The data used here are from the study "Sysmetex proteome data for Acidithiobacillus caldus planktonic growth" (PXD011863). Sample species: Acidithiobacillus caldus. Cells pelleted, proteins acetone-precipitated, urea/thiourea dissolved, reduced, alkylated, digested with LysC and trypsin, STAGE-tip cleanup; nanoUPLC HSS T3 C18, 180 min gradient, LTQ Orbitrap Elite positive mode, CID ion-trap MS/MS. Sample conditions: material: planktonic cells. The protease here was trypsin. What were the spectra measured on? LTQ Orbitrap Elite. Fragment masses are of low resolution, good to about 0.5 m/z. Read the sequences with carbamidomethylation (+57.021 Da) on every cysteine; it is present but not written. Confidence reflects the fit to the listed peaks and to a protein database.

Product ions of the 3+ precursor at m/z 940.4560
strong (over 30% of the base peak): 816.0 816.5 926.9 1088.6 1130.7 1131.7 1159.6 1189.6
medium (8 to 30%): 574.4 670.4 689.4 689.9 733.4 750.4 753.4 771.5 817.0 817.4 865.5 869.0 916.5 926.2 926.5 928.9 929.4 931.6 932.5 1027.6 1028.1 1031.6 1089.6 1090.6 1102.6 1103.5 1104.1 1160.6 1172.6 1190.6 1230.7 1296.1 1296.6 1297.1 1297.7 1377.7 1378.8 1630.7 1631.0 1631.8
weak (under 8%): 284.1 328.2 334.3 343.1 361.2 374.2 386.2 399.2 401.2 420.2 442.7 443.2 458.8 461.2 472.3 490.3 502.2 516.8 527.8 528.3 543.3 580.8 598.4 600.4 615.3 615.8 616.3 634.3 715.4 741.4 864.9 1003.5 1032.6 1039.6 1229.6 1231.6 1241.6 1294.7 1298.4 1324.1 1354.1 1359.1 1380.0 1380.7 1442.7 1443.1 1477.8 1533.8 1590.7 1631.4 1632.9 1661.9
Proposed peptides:
1. [Carbamyl]-GGRDGLATMTSVPGVFAAGDVQDHVYR, low
Neutral mass: 2818.346 Da
Peaks accounted for:
574.4 y4
689.4 y5
817.4 y6
916.5 y7
458.8 y7^2
1031.6 y8
1088.6 y9
1159.6 y10
1230.7 y11
615.8 y11^2
1377.7 y12
1533.8 y14
1631.0 y15
816.0 y15^2
865.5 y16^2
670.4 b7
771.5 b8
1003.5 b10
1189.6 b12
1442.7 b15
1241.6 b25^2
420.2 y3-17
753.4 b8-18
1172.6 b12-17
1032.6 y8+i
1089.6 y9+i
1160.6 y10+i
1190.6 b12+i
1231.6 y11+i
1378.8 y12+i